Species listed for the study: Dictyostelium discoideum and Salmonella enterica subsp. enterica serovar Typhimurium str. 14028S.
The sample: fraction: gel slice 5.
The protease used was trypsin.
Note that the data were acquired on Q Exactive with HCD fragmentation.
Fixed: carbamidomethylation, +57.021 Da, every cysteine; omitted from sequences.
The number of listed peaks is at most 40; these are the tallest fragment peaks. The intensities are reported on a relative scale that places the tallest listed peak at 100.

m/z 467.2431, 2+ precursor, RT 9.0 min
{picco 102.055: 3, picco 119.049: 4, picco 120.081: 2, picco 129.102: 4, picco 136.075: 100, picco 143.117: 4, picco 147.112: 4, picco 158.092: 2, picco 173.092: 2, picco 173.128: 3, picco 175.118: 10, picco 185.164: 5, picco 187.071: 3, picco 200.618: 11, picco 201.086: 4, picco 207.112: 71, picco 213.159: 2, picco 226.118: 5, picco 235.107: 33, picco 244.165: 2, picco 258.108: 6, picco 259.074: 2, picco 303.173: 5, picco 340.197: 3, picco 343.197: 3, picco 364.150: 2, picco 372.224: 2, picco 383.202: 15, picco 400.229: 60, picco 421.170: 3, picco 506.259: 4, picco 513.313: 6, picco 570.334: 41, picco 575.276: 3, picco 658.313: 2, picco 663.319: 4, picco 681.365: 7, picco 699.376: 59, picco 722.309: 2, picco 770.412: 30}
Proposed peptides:
1) YAEGLPGAR, 99%
Chemical formula: C41H64N12O13
Calculated monoisotopic mass: 932.4716 Da
Matched intensity: 90%
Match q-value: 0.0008
Organism: Dictyostelium discoideum
Order taken from the database: G7-A8
Matched peaks:
175.12 → y1
303.17 → y3
400.23 → y4
200.62 → y4(2+)
513.31 → y5
570.33 → y6
699.38 → y7
770.41 → y8
235.11 → b2
364.15 → b3
421.17 → b4
158.09 → y1-NH3
383.20 → y4-NH3
681.37 → y7-H2O
207.11 → a2
173.09 → int(AE-CO)
187.07 → int(EG)
201.09 → int(AE)
226.12 → int(PGA)
258.11 → int(AEG)
102.06 → E immonium
136.08 → Y immonium